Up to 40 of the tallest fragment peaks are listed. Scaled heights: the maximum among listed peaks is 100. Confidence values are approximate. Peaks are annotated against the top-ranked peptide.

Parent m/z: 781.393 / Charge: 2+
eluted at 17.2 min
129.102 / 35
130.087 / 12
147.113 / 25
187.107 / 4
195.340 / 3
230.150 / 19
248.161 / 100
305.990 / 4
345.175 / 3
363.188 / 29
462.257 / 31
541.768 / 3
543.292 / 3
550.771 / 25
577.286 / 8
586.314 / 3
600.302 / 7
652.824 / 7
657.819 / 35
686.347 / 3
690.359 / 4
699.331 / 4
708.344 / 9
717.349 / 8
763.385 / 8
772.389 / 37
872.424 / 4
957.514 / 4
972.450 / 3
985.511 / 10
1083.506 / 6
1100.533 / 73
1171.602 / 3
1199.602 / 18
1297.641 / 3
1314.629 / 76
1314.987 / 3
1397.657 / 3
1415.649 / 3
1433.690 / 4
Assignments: 147.113 -> y1+; 248.161 -> y2+; 363.188 -> y3+; 462.257 -> y4+; 577.286 -> y5+; 652.824 -> y12++; 1433.690 -> y13+; 717.349 -> y13++; 543.292 -> b4+; 872.424 -> b8+; 985.511 -> b9+; 1100.533 -> b10+; 550.771 -> b10++; 1199.602 -> b11+; 600.302 -> b11++; 1314.629 -> b12+; 657.819 -> b12++; 708.344 -> b13++; 129.102 -> y1-H2O+; 130.087 -> y1-NH3+; 345.175 -> y3-H2O+; 1083.506 -> b10-NH3+; 541.768 -> b10-H2O++; 1397.657 -> b13-H2O+; 699.331 -> b13-H2O++; 230.150 -> a2+; 957.514 -> a9+; 1171.602 -> a11+; 772.389 -> precursor-H2O++
Top candidate: KERENGGTLDVDTK, very strong
Modified residues: none
Molecular formula: C63H108N20O26
Intensity explained: 94%
Cleavages seen: 9 of 13
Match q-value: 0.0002
Source protein: Formate acetyltransferase (plfB, Q189V5)
Species: Clostridioides difficile
Observed mass: 1560.771 Da
Stretches of unproven order: R3-E4, N5-T8

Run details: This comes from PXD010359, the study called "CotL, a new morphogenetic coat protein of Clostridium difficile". Organism(s): Clostridioides difficile 630. Enzymatic digestion was performed using trypsin. Instrument = Q Exactive HF; fragmentation = HCD.